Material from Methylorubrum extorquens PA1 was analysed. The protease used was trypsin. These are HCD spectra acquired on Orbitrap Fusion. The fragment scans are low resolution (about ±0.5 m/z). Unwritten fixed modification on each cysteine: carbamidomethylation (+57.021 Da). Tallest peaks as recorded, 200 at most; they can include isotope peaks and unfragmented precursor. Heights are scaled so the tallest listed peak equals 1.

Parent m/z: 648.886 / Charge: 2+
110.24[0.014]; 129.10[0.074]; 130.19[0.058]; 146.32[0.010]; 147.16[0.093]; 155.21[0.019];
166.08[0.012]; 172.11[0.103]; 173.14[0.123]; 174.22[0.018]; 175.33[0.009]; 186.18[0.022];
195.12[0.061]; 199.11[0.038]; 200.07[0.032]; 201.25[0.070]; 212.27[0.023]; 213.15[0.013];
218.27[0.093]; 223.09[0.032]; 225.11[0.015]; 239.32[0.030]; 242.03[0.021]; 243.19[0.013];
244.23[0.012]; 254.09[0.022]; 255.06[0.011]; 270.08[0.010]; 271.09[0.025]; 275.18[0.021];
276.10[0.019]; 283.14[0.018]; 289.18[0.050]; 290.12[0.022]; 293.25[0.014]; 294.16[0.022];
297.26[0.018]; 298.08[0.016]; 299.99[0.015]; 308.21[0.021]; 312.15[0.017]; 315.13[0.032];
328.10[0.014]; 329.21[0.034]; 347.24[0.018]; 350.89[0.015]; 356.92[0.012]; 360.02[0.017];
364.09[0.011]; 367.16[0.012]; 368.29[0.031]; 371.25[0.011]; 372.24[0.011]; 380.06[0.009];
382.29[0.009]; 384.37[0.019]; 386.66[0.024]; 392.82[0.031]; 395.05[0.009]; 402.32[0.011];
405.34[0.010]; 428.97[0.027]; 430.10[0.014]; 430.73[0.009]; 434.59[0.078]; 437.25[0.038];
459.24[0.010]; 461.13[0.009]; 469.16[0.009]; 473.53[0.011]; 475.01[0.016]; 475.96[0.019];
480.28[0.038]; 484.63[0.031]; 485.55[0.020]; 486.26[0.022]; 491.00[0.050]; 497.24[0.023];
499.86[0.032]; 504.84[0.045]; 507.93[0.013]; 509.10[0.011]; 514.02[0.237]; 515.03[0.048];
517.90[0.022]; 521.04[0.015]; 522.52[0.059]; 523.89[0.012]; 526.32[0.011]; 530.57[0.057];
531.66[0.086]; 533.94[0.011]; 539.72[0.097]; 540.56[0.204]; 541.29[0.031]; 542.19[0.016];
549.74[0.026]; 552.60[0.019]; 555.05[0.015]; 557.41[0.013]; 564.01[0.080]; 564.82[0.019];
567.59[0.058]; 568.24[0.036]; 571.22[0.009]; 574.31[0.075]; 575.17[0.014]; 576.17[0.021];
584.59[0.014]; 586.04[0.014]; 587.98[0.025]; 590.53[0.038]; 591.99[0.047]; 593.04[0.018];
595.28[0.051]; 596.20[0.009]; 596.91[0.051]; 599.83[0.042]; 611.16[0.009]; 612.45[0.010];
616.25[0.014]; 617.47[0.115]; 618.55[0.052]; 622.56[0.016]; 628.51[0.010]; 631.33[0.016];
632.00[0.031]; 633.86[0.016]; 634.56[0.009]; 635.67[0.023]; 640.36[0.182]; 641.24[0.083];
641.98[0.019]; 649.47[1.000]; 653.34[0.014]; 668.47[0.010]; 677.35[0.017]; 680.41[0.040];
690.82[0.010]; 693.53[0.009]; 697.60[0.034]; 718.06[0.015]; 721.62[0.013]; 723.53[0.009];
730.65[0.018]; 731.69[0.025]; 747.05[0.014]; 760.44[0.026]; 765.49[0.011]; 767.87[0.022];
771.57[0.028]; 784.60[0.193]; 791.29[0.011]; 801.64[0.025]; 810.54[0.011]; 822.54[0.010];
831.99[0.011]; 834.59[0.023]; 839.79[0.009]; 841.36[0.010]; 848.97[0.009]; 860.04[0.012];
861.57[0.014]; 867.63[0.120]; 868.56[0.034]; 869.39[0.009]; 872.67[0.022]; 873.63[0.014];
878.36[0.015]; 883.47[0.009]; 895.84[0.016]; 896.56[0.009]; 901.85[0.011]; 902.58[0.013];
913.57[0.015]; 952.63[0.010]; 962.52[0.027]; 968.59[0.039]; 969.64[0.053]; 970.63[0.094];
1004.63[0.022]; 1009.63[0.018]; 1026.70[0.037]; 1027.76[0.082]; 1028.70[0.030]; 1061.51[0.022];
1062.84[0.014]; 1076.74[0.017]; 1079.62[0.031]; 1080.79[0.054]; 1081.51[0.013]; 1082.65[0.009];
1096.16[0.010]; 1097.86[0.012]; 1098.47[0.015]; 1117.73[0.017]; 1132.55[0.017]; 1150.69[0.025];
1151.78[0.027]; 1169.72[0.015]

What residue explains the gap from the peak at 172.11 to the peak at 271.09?
Between the peaks lies a gap of 98.98, matching valine (V), for which the residue mass is 99.07.

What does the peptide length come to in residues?
The peptide is 14 residues long.

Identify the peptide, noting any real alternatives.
{"NGVGPTLKGVVGAK": 0.99}

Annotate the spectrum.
[(129.10, "y1-H2O"), (147.16, "y1"), (172.11, "b2"), (218.27, "y2"), (254.09, "b3-NH3"), (271.09, "b3"), (275.18, "y3"), (514.02, "y11++"), (526.32, "b6"), (540.56, "b12++"), (591.99, "y13++"), (640.36, "precursor-H2O++"), (771.57, "y8"), (872.67, "y9"), (873.63, "y9 M+1"), (969.64, "y10"), (1004.63, "b11-H2O"), (1026.70, "y11"), (1079.62, "b12"), (1150.69, "b13")]

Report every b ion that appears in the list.
b2, b3, b6, b12 and b13.